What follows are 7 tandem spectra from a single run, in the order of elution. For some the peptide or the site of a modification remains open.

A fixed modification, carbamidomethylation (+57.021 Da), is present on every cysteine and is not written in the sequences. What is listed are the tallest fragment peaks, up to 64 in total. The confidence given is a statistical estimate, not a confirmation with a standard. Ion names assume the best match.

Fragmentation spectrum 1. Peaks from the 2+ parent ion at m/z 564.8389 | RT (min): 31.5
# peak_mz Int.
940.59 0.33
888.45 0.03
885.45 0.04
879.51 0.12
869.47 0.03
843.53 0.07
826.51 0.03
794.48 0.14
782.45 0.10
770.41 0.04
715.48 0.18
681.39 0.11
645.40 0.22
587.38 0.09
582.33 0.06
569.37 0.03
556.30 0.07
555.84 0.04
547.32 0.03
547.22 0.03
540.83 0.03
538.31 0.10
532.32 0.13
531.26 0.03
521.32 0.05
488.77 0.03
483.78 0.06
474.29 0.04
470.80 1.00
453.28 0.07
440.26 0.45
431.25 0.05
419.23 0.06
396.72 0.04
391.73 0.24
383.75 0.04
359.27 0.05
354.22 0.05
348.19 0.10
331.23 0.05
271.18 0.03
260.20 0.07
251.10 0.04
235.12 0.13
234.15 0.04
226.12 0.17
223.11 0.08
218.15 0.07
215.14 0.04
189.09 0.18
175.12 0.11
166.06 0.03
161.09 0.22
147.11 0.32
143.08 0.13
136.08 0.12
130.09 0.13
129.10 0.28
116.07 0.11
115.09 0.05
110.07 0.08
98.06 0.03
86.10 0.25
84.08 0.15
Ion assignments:
mz,ion
470.80,y8++
940.59,y8+
147.11,y1+
129.10,y1-H2O+
86.10,Imm-L/I
161.09,a2+
189.09,b2+
715.48,y6+
226.12,int(PQ)
84.08,Imm-K-NH3
130.09,y1-NH3+
681.39,int(PQKLDV)
587.38,y5+
260.20,y2+
843.53,y7+
582.33,int(PQKLD)
359.27,y3+
354.22,int(PQK)
521.32,y9++
474.29,y4+
770.41,b7+
869.47,b8+
826.51,y7-NH3+
569.37,y5-H2O+
Plausible peptides:
  STPQKLDVIK: 0.99
PTMs: none | Formula: C50H89N13O16 | Theoretical neutral mass: 1127.6550 Da | Intensity explained: 54%
Likely interfering peptide: YSPHLLANSK/2 at m/z 565.31, with y2+ 234.15, b2+ 251.10, y4+ 419.23, y6+ 645.40, y7+ 782.45, y8+ 879.51

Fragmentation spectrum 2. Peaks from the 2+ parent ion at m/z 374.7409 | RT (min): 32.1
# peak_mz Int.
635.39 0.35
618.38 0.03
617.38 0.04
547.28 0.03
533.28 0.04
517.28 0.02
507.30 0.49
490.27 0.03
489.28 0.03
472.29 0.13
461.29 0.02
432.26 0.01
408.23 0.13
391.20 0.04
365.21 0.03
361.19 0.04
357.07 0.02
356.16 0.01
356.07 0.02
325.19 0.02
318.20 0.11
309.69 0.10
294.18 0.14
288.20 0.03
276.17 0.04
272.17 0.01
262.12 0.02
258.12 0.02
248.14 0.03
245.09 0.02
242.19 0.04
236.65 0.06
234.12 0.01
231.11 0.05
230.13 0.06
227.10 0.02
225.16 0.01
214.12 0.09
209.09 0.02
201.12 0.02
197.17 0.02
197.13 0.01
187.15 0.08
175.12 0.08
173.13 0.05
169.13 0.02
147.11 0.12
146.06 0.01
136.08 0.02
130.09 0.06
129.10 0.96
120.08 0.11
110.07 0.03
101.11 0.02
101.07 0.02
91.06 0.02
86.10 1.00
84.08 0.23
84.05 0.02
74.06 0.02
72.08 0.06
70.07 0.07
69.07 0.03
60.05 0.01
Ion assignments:
mz,ion
86.10,Imm-L/I
129.10,y1-H2O+
507.30,y5+
635.39,y6+
84.08,Imm-K-NH3
294.18,y2+
147.11,y1+
318.20,y6++
120.08,Imm-F
309.69,y6-NH3++
214.12,int(AAA)
130.09,y1-NH3+
276.17,y2-H2O+
242.19,b2+
361.19,int(AAAF)
490.27,y5-NH3+
101.11,Imm-K
225.16,b2-NH3+
Plausible peptides:
  IKAAAFK: 0.40
  KIAAAFK: 0.30

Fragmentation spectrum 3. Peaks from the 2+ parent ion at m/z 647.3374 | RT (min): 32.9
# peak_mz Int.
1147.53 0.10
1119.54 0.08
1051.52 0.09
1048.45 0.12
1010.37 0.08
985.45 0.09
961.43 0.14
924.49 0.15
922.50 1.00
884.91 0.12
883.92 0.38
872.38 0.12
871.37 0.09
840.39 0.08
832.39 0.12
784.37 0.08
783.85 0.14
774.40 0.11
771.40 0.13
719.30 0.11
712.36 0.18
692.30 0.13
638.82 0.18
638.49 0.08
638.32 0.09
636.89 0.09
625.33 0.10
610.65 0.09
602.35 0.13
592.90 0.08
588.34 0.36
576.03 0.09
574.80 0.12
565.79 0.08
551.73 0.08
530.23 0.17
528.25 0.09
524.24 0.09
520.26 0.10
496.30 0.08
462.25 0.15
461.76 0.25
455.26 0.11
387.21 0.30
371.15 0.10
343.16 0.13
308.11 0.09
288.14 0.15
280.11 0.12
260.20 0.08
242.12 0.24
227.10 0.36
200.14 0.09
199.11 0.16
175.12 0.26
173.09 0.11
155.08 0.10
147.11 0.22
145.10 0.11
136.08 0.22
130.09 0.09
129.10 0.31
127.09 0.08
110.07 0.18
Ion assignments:
mz,ion
147.11,y1+
638.82,precursor-NH3++
462.25,y4+
961.43,b8+
1048.45,b9+
832.39,b7+
719.30,b6+
1147.53,b10+
638.32,precursor-H2O++
130.09,y1-NH3+
1119.54,y10-H2O+
Plausible peptides:
  RLDSSCLESVK: 0.90
PTMs: only the fixed ones | Formula: C52H92N16O20S | Theoretical neutral mass: 1292.6395 Da | Intensity explained: 14%

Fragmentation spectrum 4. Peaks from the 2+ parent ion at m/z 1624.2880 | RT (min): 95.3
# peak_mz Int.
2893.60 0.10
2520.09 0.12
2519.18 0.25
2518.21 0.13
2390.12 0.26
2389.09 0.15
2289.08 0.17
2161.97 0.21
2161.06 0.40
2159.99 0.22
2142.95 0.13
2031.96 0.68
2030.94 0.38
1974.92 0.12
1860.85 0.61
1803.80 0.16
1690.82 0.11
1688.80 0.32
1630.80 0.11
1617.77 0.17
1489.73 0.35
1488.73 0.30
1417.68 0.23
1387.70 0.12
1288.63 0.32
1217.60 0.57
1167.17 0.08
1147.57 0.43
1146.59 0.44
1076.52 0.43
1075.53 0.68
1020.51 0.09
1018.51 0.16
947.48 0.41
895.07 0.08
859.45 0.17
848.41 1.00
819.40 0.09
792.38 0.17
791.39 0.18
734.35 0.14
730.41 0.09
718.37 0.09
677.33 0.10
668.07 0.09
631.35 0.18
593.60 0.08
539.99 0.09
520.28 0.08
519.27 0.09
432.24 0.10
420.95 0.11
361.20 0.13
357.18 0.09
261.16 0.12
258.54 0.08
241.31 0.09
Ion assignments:
mz,ion
848.41,y9+
1075.53,y12+
2031.96,b19+ isotope
1860.85,y21+
1217.60,b10+
947.48,y10+
2030.94,b19+
1489.73,y17+ isotope
1688.80,y19+
1288.63,y15+
1488.73,y17+
1417.68,y16+
2159.99,y24+
791.39,y8+
631.35,b5+
1617.77,y18+
859.45,b7+
1018.51,y11+
1803.80,y20+
2389.09,y26+
734.35,y7+
2142.95,y24-NH3+
361.20,y2+
261.16,b2+
1387.70,b12+
1630.80,b15+
677.33,y6+
432.24,y3+
730.41,b6+
357.18,int(QEV)
519.27,y4+
Plausible peptides:
  FLLQEVETQEGLGDAEAEAAAGAVGGGGTSAWR: 0.99
PTMs: none | Formula: C139H215N39O51 | Theoretical neutral mass: 3246.5429 Da | Intensity explained: 66%

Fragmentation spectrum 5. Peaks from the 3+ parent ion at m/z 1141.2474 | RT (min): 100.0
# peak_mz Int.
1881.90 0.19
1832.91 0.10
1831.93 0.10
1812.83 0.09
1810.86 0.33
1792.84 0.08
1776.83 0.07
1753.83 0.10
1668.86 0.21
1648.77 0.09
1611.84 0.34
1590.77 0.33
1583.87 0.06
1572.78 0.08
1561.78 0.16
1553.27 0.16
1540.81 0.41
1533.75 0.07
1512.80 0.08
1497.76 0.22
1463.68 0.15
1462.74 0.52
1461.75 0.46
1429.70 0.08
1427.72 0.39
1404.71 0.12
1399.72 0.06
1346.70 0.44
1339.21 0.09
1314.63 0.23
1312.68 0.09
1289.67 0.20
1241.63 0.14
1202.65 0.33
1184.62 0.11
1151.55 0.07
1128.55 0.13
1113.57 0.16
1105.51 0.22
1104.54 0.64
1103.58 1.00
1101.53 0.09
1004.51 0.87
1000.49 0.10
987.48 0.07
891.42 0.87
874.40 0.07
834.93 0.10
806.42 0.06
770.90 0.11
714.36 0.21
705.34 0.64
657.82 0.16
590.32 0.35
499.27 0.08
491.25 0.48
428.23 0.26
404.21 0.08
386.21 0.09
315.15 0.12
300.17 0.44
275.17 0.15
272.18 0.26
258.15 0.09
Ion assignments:
mz,ion
1103.58,y9+
891.42,y7+
1004.51,y8+
705.34,y6+
491.25,y4+
300.17,b2+
1346.70,y12+
1540.81,b13+
1427.72,b12+
590.32,y5+
1611.84,b14+
1590.77,y14+
1810.86,y16+
1202.65,y10+
272.18,a2+
428.23,b3+
1314.63,b11+
714.36,b12++
1668.86,b15+
1289.67,y11+
1881.90,y17+
657.82,b11++
275.17,y2+
315.15,int(WQ)
1404.71,y25++
770.90,b13++
1753.83,y15+
834.93,b15++
1831.93,b16+
258.15,y2-NH3+
386.21,y3-H2O+
499.27,b4+
1512.80,a13+
1792.84,y16-H2O+
404.21,y3+
987.48,y8-NH3+
1151.55,b21-NH3++
874.40,y7-NH3+
1399.72,a12+
806.42,b14++
Plausible peptides:
  LWQADCSSRPLLLAGYEDGSVVLWDVSEQK: 0.90
PTMs: only the fixed ones | Formula: C152H233N39O49S | Theoretical neutral mass: 3420.6660 Da | Intensity explained: 72%

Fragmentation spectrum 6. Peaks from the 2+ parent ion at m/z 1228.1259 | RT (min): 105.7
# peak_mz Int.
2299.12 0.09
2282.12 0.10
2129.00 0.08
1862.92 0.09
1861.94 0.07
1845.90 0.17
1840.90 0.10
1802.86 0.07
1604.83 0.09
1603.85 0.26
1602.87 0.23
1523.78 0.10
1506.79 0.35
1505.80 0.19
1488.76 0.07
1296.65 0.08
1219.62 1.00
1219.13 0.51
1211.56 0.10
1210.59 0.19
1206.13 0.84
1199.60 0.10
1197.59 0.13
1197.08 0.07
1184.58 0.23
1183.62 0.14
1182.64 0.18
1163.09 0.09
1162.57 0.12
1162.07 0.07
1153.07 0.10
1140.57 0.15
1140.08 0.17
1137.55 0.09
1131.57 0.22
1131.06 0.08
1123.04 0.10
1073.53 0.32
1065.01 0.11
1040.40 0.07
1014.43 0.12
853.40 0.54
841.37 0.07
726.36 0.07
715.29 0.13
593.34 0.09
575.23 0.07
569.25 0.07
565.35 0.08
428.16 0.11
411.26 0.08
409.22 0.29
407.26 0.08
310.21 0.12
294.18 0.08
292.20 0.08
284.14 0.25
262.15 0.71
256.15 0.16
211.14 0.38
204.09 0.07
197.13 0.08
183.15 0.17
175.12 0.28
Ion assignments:
mz,ion
1219.62,precursor-NH3++
262.15,y2+
853.40,y7+
1219.13,precursor-H2O++
211.14,b2+
1073.53,y18++
409.22,y3+
175.12,y1+
284.14,int(PW)
1602.87,b14+
1845.90,y16-NH3+
183.15,a2+
256.15,int(PW-CO)
310.21,b3+
1162.57,y20-H2O++
1065.01,y18-NH3++
1163.09,y20-NH3++
1862.92,y16+
593.34,b5+
197.13,int(PV)
411.26,int(PTLV)
2129.00,y18-NH3+
292.20,b3-H2O+
407.26,b4+
294.18,int(PVP)
565.35,a5+
569.25,y4+
Plausible peptides:
  LPVPWPTLVTTFSYGVQCFSR: 0.90
PTMs: only the fixed ones | Formula: C116H171N27O30S | Theoretical neutral mass: 2454.2406 Da | Intensity explained: 54%

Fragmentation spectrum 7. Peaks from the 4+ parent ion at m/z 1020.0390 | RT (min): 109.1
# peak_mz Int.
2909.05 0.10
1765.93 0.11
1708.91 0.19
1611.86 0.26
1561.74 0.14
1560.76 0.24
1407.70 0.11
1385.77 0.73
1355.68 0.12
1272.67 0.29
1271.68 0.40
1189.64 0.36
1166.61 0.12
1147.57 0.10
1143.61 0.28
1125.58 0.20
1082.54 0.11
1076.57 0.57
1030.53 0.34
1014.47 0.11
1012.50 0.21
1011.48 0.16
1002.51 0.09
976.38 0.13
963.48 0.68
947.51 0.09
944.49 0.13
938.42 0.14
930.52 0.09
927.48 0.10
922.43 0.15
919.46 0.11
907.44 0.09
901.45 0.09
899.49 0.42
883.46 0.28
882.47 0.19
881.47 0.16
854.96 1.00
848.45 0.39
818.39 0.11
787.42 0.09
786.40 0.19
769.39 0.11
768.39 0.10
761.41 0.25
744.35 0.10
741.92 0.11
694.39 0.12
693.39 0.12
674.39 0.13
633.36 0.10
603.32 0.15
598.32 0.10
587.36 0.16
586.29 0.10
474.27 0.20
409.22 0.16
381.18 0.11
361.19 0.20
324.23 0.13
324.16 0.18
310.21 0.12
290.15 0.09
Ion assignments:
mz,ion
854.96,y16++
1385.77,y13+
963.48,y9+
1076.57,y10+
1271.68,y12-NH3+
848.45,y8+
1189.64,y11+
883.46,y17++
1611.86,y15+
761.41,y7+
361.19,y3+
1125.58,y21++
474.27,y4+
1708.91,y16+
882.47,b8+
324.16,int(PPE)
587.36,y5+
1011.48,b9-H2O+
674.39,y6+
324.23,int(PIL)
310.21,int(PVL)
1355.68,y25++
693.39,y13++
1765.93,y17+
381.18,int(GPPE)
633.36,int(PPEPVL)
290.15,y2+
Plausible peptides:
  (pyro)-QDLTQSLIM(ox)IQPILYAYSFSGPPEPVLLDSSSILADR: 0.90
PTMs: cyclisation to pyroglutamate on the N-terminus and oxidation on M9 | Formula: C185H290N42O59S | Theoretical neutral mass: 4076.0704 Da | Intensity explained: 58%

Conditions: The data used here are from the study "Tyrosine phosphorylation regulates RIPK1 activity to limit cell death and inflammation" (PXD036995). The sample was obtained from Homo sapiens. The study asks how tyrosine phosphorylation of RIPK1 regulates TNF-induced cell death and inflammation. For the proteomics part, Flag-tagged human RIPK1 was overexpressed in HEK293T cells and immunoprecipitated to identify associated proteins, including candidate kinases, by LC-MS/MS of excised gel bands. Conditions of this sample: strain: HEK293T; material: cells; genotype: overexpression of Flag-tagged human RIPK1; treatment: anti-Flag pull-down of Flag-RIPK1; extract: anti-Flag immunoprecipitate, in-gel tryptic digest. The protein sample was treated with trypsin for digestion. Instrument = Orbitrap Fusion; fragmentation = HCD.